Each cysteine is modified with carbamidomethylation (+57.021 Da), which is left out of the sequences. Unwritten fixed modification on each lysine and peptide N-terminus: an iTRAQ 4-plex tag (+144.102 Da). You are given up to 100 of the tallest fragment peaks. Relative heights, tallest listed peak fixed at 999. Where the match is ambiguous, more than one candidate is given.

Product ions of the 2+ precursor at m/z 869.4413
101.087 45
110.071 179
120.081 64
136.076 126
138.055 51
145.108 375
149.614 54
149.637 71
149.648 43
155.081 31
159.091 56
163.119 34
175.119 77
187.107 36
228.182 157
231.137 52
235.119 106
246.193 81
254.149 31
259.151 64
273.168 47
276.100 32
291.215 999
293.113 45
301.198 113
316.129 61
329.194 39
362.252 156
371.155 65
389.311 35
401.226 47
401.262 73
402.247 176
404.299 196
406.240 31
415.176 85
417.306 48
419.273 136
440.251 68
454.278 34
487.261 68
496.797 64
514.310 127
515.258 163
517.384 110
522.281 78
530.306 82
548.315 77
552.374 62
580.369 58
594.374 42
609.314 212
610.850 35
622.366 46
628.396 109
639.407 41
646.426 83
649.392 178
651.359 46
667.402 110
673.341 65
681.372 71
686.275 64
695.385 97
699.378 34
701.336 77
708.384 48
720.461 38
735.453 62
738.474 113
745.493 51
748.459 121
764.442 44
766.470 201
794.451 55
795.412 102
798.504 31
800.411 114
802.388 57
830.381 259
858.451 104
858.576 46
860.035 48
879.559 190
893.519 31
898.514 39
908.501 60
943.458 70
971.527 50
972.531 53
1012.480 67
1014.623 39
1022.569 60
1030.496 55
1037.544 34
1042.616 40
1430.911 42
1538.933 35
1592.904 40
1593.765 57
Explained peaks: 291.215: y1 | 145.108: tag ion | 830.381: b6 | 609.314: y4 | 515.258: b4 | 362.252: y2 | 301.198: a2 | 795.412: y6 | 522.281: y3 | 701.336: b5 | 943.458: b7 | 487.261: a4 | 1012.480: b8-H2O | 673.341: a5 | 908.501: y7 | 802.388: a6 | 159.091: imm(W) | 1030.496: b8 | 708.384: y5 | 329.194: b2 | 1037.544: y8
Top hit: PSGEWEISVSCAK
Confidence: very high, 99%
Not ruled out: none
Theoretical neutral mass: 1736.8647 Da
Precursor mass error: +1.9 ppm
Explained intensity: 36%
Bond coverage: 10 of 12
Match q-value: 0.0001
Observed mass: 1736.868 Da

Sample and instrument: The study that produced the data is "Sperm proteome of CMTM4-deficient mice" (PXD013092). Sample source (organism): Mus musculus. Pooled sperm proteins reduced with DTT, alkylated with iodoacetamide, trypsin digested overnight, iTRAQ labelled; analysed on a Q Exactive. Experimental condition: material: sperm; itraq mix: Cmtm4 knockout and wild type. Proteins were proteolysed with trypsin. Source instrument: Q Exactive.